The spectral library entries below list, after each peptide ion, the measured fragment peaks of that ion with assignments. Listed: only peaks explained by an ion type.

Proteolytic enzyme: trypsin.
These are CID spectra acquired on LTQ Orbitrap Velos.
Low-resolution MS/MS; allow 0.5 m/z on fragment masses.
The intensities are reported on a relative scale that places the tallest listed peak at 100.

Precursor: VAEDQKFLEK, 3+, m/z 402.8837
554.5[100] "y9 2+"
519.0[77] "y8 2+"
510.0[26] "y8-H2O 2+"
454.5[12] "y7 2+"
466.4[7] "b8 2+"
415.3[6] "b4"
171.0[6] "b2"
143.1[4] "a2"
536.4[4] "y4"
416.3[2] "b4 13C"
792.5[2] "y6"
Assignment confidence: 99%

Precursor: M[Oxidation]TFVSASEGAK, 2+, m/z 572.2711
563.1[100] "prec-H2O 2+"
649.3[32] "y7"
748.4[27] "y8"
895.5[20] "y9"
249.0[10] "b2"
495.2[9] "b4"
396.1[8] "b3"
896.5[8] "y9 13C"
749.4[7] "y8 13C"
650.3[6] "y7 13C"
491.3[4] "y5"
467.3[3] "a4"
996.5[2] "y10"
477.3[2] "b4-H2O"
496.4[2] "b4 13C"
Assignment confidence: 99%

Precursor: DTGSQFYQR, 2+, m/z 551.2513
542.4[100] "prec-H2O 2+"
885.5[33] "y7"
613.4[31] "y4"
466.3[21] "y3"
741.5[19] "y5"
636.3[19] "b6"
443.3[14] "y7 2+"
489.3[11] "b5"
886.5[9] "y7 13C"
927.5[8] "b8"
434.4[8] "y7-H2O 2+"
303.2[8] "y2"
828.5[7] "y6"
471.3[7] "b5-H2O"
799.4[7] "b7"
361.2[6] "b4"
217.0[5] "b2"
618.4[5] "b6-H2O"
614.4[4] "y4 13C"
Assignment confidence: 99%

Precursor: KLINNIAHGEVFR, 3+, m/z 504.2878
692.1[100] "y12 2+"
635.5[76] "y11 2+"
607.3[27] "y5"
372.8[26] "y6 2+"
579.0[20] "y10 2+"
744.4[16] "y6"
546.2[10] "b10 2+"
815.5[9] "y7"
608.4[9] "y5 13C"
745.4[7] "y6 13C"
583.5[7] "b5"
696.6[6] "b6"
481.3[6] "b9 2+"
566.4[5] "b5-NH3"
408.3[5] "y7 2+"
Assignment confidence: 99%